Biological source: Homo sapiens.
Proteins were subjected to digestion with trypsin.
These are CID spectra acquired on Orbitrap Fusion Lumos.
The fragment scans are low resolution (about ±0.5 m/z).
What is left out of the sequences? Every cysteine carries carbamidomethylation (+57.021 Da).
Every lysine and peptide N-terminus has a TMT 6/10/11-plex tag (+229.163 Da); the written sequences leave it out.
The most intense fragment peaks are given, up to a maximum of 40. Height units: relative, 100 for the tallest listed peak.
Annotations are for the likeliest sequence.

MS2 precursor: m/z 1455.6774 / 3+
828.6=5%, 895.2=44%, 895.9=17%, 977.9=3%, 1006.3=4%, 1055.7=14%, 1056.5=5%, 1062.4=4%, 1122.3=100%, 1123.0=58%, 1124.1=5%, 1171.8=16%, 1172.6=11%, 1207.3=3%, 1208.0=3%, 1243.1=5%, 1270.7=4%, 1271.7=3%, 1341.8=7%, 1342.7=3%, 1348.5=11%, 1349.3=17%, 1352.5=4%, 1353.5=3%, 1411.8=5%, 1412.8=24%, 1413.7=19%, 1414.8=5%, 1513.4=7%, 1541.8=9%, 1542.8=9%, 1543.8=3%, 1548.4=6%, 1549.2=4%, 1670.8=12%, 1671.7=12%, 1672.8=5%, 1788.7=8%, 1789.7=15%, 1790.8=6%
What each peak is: 895.2 = y16 2+; 1062.4 = b19 2+; 1122.3 = y20 2+; 1171.8 = y21 2+ or b9; 1207.3 = y22 2+; 1270.7 = b10; 1271.7 = b10 13C; 1341.8 = b11; 1342.7 = b11 13C; 1348.5 = y25 2+; 1352.5 = y12; 1353.5 = y12 13C; 1412.8 = b12 or y26 2+; 1541.8 = b13; 1542.8 = b13 13C; 1548.4 = y29 2+; 1670.8 = b14; 1671.7 = b14 13C; 1788.7 = y16
Candidate sequences:
#1 LGLGIDEDEVAAEEPNAAVPDEIPPLEGDEDASRMEEVD, 90%
Modifications: only the fixed ones
Theoretical neutral mass: 4364.0216 Da
Matched intensity: 56%
Cleavages seen: 8 of 38
Source protein: Heat shock protein HSP 90-beta (HSP90AB1, P08238)
Position in protein: 686-724
Organism: Homo sapiens
Measured neutral mass: 4364.010 Da
Stretches of unproven order: L1-V10, A12-E13, P15-A17, A18-V19, P20-I23, P24-E27, G28-D39